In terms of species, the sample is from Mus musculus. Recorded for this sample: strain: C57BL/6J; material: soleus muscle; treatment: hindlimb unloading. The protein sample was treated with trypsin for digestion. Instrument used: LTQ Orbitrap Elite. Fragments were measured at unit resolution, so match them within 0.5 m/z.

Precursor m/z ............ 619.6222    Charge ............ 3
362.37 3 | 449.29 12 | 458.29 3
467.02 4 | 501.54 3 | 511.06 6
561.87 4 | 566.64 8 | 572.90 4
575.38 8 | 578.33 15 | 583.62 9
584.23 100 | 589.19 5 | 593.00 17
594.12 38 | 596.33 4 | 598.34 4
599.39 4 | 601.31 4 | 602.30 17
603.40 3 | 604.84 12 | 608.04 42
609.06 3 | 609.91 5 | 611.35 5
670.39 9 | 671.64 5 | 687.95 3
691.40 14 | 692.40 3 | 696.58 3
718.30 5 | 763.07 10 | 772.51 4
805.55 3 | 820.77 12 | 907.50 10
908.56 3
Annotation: 362.37 -> y3, 449.29 -> y4, 561.87 -> y10++, 578.33 -> y5, 584.23 -> b9++, 691.40 -> y6, 692.40 -> y6 isotope, 772.51 -> y13++, 907.50 -> y8, 908.56 -> y8 isotope
Leading candidate: QK(cam)YEESQSELESSQK
Confidence: 0.35
Alternative assignments: (cam)-QKYEESQSELESSQK (0.20); QKYE(cam)ESQSELESSQK (0.10); QKYEE(cam)SQSELESSQK (0.05)
The peaks do not settle the modification site.
Measured neutral mass: 1855.845 Da